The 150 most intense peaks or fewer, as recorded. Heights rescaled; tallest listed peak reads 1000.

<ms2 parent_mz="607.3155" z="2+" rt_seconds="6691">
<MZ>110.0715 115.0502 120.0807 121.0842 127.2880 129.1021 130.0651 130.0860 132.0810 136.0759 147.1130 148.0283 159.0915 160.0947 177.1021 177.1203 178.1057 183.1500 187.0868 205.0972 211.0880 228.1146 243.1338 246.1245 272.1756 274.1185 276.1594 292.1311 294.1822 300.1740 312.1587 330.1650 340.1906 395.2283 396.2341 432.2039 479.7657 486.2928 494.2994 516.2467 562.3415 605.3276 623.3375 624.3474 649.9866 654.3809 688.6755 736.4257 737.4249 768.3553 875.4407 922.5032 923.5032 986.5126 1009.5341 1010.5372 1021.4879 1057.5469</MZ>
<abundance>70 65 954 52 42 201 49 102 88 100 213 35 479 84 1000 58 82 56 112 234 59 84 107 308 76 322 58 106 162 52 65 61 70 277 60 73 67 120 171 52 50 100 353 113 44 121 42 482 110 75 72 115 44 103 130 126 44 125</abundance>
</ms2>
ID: GFSWIEVTFK
Estimated confidence: 0.99
Modified residues: none
Formula: C60H84N12O15
Calculated monoisotopic mass: 1212.6179 Da
Precursor error: -1.2 ppm
Share of listed intensity explained: 73%
Cleavages seen: 8 of 9
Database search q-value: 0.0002
Protein match: Inter-alpha-trypsin inhibitor heavy chain H4 (ITIH4, Q14624)
Protein positions: 779-788
Termini: one end was not made by the enzyme
Residues whose order the peaks leave open: G1-F2
What each peak is:
imm F: 120.0807
imm F isotope: 121.0842
y1-H2O: 129.1021
y1-NH3: 130.0860
y1: 147.1130
imm W: 159.0915
imm W isotope: 160.0947
a2: 177.1021
a2 isotope: 178.1057
b2-H2O: 187.0868
b2: 205.0972
internal-IE: 243.1338
b3-H2O: 274.1185
b3: 292.1311
y2: 294.1822
internal-EVT: 330.1650
y3: 395.2283
y3 isotope: 396.2341
y4: 494.2994
internal-SWIE: 516.2467
y5-H2O: 605.3276
y5: 623.3375
y6: 736.4257
y6 isotope: 737.4249
y7: 922.5032
y7 isotope: 923.5032
y8: 1009.5341
y8 isotope: 1010.5372

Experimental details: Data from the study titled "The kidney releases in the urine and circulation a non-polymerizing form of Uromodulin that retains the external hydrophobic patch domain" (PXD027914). Organism: Homo sapiens. Recorded for this sample: material: urine; method: Orbitrap Exploris 480, FAIMS 3 compensation voltages, 180 min gradient. Digested with trypsin. Frag. method: HCD.